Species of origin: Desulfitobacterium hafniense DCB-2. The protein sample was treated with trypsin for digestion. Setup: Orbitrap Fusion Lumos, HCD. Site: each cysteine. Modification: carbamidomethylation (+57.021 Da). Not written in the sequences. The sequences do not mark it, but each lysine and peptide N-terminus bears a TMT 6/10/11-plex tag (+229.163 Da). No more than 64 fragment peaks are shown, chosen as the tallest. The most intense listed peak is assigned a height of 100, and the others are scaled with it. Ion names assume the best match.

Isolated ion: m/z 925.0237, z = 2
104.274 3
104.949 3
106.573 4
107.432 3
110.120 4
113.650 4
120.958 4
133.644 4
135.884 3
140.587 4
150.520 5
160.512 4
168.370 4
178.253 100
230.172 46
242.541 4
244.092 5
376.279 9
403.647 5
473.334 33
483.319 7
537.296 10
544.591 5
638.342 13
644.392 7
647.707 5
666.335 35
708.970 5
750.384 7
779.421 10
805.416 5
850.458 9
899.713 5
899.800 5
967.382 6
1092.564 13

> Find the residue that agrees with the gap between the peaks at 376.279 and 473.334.
For a gap of 97.055, the match is proline (P), with residue mass 97.053.

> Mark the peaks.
{"y_1 +K": 376.28, "y_2 +P": 473.33, "y_4 +GN": 644.39, "b_3 +SYG": 537.30, "b_4 +E": 666.34, "b_5 +I": 779.42, "b_6 +A": 850.46, "b_8 +QN": 1092.56, "a_4": 638.34, "intact tag": 230.17}

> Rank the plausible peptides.
SYGEIAQNIGNPK
Assignment confidence: almost certain
Next best: none

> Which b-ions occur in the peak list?
b3, b4, b5, b6 and b8.

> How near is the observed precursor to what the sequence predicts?
Error in ppm: +9.8 (calculated m/z 925.0146).

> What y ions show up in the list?
y1, y2 and y4.

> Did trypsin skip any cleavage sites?
Zero.